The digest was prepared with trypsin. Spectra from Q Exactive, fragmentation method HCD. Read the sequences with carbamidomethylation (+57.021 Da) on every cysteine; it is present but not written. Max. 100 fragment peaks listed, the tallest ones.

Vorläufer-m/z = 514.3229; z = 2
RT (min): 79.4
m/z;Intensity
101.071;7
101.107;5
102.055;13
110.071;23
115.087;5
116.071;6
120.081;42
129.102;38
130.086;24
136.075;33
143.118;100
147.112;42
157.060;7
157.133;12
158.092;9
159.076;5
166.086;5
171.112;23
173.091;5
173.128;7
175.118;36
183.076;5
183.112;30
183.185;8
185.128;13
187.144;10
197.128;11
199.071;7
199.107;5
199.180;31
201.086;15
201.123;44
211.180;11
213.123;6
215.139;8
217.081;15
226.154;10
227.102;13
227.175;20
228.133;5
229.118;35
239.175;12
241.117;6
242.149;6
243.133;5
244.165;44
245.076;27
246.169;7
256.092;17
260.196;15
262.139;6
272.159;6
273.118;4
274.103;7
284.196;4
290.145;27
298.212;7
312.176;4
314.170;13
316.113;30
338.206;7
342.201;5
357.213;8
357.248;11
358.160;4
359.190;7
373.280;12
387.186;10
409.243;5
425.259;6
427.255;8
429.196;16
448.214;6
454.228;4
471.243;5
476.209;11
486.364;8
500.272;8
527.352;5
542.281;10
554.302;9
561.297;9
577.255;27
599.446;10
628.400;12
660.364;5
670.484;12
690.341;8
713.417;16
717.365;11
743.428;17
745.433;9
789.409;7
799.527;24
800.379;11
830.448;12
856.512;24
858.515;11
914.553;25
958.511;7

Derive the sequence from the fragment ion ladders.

With m/z 514.3229 and charge 2+, the precursor has a neutral mass of 1026.631 Da.

The y ions, taken from the C-terminus, build up from water plus a proton (19.018):
y1 147.112: +128.094 = K
y2 260.196: +113.084 = L/I
y3 373.280: +113.084 = L/I
y4 486.364: +113.084 = L/I
y5 599.446: +113.082 = L/I
y6 670.484: +71.038 = A
y7 799.527: +129.043 = E
y8 914.553: +115.026 = D
Last y -> MH+ (whole peptide): 113.09 = L/I

From a start of one proton (1.007), the b ions read from the N-terminal end:
b2 229.118: +228.111 = possibly D + L/I, or E + V, or M + P (order not shown)
b3 358.160: +129.042 = E
b4 429.196: +71.036 = A
b5 542.281: +113.085 = L/I

The match is the peptide LDEALILIK. Its calculated mass is 1026.632 Da. Caveat: nothing in these steps tells L from I.

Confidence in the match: 0.99
Peak labels:
201.123 → a2
147.112 → y1
129.102 → y1-H2O
229.118 → b2
914.553 → y8
799.527 → y7
130.086 → y1-NH3
429.196 → b4
260.196 → y2
102.055 → imm(E)
373.280 → y3
670.484 → y6
542.281 → b5
599.446 → y5
486.364 → y4
101.107 → imm(K)
358.160 → b3